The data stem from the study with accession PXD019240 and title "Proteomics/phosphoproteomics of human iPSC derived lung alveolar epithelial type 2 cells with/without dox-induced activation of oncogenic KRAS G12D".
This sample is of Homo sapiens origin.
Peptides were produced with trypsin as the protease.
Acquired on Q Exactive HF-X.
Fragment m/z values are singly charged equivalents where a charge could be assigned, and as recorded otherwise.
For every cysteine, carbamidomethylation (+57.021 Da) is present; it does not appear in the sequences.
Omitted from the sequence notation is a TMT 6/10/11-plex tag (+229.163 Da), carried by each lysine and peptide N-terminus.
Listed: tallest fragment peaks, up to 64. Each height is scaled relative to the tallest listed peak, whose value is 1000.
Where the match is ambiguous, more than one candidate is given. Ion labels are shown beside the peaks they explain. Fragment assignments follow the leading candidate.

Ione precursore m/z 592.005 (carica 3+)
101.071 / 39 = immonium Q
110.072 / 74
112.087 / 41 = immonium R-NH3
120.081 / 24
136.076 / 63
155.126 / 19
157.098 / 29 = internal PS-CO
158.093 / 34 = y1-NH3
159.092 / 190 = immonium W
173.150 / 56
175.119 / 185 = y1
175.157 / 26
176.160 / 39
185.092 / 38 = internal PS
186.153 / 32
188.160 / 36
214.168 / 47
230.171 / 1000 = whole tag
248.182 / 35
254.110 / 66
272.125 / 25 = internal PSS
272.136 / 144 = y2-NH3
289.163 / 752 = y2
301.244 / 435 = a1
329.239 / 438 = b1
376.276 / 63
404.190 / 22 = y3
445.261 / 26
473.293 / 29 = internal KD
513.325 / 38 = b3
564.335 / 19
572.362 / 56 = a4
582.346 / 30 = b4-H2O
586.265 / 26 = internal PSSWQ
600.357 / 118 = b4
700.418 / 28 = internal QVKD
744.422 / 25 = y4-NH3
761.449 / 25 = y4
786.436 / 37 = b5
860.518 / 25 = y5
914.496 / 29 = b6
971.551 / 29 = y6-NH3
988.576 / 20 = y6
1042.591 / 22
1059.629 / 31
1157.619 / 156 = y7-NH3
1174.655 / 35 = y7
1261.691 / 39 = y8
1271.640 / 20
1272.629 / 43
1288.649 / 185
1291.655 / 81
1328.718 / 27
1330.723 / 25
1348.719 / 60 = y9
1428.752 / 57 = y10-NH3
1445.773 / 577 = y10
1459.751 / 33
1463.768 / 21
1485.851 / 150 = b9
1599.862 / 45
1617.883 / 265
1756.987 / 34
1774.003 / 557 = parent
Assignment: VPSSWQVKDNR (confidence 99%)
Intensity explained: 79%
Bonds covered: 10 of 10
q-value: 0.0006
Protein match: Schlafen family member 5 (SLFN5, Q08AF3)
Species: Homo sapiens
Observed mass: 1772.993 Da
Order not fixed by the main ion series: none